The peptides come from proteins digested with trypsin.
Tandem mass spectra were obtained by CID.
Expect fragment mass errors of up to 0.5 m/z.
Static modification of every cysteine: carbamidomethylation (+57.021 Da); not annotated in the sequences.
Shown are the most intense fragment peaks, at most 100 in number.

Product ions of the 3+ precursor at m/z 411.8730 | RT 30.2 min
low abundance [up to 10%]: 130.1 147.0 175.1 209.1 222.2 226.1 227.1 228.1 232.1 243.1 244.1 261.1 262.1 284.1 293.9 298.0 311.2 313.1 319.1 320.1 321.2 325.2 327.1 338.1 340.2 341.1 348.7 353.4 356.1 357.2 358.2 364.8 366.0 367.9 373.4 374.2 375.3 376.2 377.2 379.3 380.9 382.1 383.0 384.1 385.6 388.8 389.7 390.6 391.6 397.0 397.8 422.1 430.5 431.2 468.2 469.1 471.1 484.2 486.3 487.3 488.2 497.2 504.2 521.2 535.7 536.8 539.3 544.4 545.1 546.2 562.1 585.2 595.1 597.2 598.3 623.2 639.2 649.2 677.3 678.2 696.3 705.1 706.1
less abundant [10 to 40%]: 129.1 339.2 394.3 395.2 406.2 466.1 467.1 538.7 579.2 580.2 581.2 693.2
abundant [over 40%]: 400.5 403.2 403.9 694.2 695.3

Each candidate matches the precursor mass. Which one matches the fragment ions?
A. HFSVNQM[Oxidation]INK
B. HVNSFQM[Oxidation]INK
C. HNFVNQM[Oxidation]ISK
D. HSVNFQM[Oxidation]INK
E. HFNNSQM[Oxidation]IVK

Candidate A, HFSVNQM[Oxidation]INK. Matched b and y ions per candidate: 13 for A, 11 for B, 3 for C, 11 for D and 3 for E.

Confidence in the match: probable, 95%
Ion assignments:
129.1 y1-H2O
147.0 y1
374.2 y3
406.2 parent-H2O+++
521.2 y4
585.2 b5